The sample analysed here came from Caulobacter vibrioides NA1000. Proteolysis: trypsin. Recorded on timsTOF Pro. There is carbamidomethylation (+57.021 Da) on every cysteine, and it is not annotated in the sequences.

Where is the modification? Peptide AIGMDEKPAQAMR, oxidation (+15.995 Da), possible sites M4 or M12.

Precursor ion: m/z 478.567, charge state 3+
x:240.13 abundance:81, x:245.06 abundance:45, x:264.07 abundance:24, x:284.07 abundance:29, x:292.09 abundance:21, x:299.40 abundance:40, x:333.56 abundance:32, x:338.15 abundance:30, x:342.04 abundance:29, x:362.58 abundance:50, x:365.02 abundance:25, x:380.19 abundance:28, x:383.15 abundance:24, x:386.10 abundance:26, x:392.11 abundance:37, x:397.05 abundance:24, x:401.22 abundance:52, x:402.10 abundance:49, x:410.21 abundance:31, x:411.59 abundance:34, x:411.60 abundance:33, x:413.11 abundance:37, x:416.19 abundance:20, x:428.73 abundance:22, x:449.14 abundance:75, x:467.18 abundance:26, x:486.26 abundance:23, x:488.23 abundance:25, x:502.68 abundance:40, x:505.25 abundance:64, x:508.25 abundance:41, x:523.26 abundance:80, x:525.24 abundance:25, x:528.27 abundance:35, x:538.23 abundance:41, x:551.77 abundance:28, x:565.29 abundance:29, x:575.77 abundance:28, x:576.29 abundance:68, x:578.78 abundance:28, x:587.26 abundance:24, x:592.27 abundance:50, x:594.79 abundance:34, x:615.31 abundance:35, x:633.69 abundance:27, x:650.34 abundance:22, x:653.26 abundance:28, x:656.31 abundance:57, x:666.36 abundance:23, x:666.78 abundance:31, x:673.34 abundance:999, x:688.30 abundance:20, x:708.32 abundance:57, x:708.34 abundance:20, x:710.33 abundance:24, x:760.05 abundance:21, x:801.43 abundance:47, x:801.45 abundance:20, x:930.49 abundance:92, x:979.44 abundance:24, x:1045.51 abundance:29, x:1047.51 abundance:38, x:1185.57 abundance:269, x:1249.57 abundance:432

The observation of y9²⁺ at 523.26, y6 at 673.34 and y8 at 930.49 is consistent with M4 and inconsistent with M12. Site assignment: M4 (AIGM[Oxidation]DEKPAQAMR).

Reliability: 0.99
Fragment matches: 576.29 is y5, 673.34 is y6, 801.45 is y7, 401.22 is y7²⁺, 930.49 is y8, 1045.51 is y9, 523.26 is y9²⁺, 1249.57 is y11, 488.23 is y4-NH3, 656.31 is y6-NH3, 1185.57 is y11-CH4SO, 392.11 is int M[Oxidation]DE, 449.14 is int GM[Oxidation]DE